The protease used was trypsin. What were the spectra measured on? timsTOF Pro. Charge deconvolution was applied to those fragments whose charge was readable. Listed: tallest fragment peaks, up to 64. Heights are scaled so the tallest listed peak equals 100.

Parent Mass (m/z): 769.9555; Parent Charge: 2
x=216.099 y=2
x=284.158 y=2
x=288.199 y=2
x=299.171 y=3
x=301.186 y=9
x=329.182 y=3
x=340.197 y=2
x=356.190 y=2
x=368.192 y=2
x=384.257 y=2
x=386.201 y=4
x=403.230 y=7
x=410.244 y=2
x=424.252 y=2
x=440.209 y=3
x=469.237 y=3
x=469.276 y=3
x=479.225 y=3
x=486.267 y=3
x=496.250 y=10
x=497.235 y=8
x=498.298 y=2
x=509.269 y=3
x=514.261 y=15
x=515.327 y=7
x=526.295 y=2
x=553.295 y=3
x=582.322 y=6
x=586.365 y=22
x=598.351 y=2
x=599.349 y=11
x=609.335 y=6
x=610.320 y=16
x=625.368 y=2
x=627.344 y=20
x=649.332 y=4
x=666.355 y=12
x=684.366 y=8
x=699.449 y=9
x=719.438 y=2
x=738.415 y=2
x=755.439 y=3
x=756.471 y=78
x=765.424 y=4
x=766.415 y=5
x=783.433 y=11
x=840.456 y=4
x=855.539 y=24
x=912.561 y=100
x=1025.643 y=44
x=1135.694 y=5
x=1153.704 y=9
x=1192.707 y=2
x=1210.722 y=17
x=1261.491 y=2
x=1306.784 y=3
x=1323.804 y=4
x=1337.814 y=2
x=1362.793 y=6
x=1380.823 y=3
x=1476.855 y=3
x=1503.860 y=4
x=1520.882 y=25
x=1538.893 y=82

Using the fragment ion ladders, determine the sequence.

Precursor m/z = 769.9555, charge = 2+, neutral mass = 1537.896 Da.

For the y series, read from the C-terminus and start from water plus a proton (19.018):
y2 288.199: +269.181 = a gap, perhaps L/I + R
y4 515.327: +227.128 = a gap, perhaps A + R, or L/I + N, or Q + V
y5 586.365: +71.038 = A
y6 699.449: +113.084 = L/I
y7 756.471: +57.022 = G
y8 855.539: +99.068 = V
y9 912.561: +57.022 = G
y10 1025.643: +113.082 = L/I
y11 1153.704: +128.061 = Q
y12 1210.722: +57.018 = G
y13 1323.804: +113.082 = L/I
y14 1380.823: +57.019 = G
From the last y ion to the whole peptide (MH+): 158.08 = a gap, perhaps A + S, or G + T

With a proton (1.007) as the starting point, the b ladder from the N-terminus reads:
b? 216.099: +215.092 = a gap, perhaps N + T, or Q + S
b? 329.182: +113.083 = L/I
b? 386.201: +57.019 = G
b? 514.261: +128.060 = Q
b? 627.344: +113.083 = L/I
b? 684.366: +57.022 = G
b? 783.433: +99.067 = V
b? 840.456: +57.023 = G

These steps get as far as [158.08]GLGQLGVGLA[227.128][269.181], leaving the gaps open. L stands for leucine or isoleucine, which have the same mass.

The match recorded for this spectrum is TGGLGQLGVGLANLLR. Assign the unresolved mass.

The gap of 158.08 is TG, calculated 158.069.
The gap of 227.128 is NL, calculated 227.127.
The gap of 269.181 is LR, calculated 269.185.
Calculated mass 1537.894 Da; observed 1537.896 Da.

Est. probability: 99%
Peak labels: y2+ +LR at 288.199; y4+ +NL at 515.327; y5+ +A at 586.365; y6+ +L at 699.449; y7+ +G at 756.471; y8+ +V at 855.539; y9+ +G at 912.561; y10+ +L at 1025.643; y11+ +Q at 1153.704; y12+ +G at 1210.722; y13+ +L at 1323.804; y14+ +G at 1380.823; b3+ +TGG at 216.099; b4+ +L at 329.182; b5+ +G at 386.201; b6+ +Q at 514.261; b7+ +L at 627.344; b8+ +G at 684.366; b9+ +V at 783.433; b10+ +G at 840.456; y3-NH3+ at 384.257; y4-NH3+ at 498.298; y13-NH3+ at 1306.784; b5-H2O+ at 368.192; b6-H2O+ at 496.250; b6-NH3+ at 497.235; b7-H2O+ at 609.335; b7-NH3+ at 610.320; b8-H2O+ at 666.355; b9-H2O+ at 765.424; b9-NH3+ at 766.415; a4+ at 301.186; a6+ at 486.267; a7+ at 599.349; a9+ at 755.439; precursor+ at 1538.893; int. LGQ at 299.171; int. GLGQ at 356.190